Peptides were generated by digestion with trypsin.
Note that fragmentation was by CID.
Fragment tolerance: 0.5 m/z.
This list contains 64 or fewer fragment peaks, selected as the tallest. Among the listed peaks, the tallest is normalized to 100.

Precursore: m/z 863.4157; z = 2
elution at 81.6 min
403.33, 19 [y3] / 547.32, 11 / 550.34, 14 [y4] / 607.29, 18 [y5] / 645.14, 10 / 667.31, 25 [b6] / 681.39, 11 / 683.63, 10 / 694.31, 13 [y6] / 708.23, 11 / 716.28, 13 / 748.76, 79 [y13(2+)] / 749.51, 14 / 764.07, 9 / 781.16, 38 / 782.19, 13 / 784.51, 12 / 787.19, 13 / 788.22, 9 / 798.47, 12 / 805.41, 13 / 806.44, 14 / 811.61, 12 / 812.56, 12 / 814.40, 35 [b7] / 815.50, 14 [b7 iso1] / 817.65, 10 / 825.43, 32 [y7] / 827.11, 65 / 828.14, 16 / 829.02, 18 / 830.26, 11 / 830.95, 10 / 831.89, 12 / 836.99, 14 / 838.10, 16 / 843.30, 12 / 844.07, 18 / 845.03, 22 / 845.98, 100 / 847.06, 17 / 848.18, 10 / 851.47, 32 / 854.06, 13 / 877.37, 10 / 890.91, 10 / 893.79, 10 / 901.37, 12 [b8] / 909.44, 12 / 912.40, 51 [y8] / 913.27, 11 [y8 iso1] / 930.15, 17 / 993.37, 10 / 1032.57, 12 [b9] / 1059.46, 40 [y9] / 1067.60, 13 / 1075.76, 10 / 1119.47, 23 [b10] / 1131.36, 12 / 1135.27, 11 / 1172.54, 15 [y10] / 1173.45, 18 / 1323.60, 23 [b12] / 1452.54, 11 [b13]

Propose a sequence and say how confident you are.
DNPNLLFSMSGFEVR
ID confidence: 99%
Alternatives: n/a

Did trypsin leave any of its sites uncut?
Count: 0.

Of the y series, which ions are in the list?
y3, y4, y5, y6, y7, y8, y9, y10 and y13.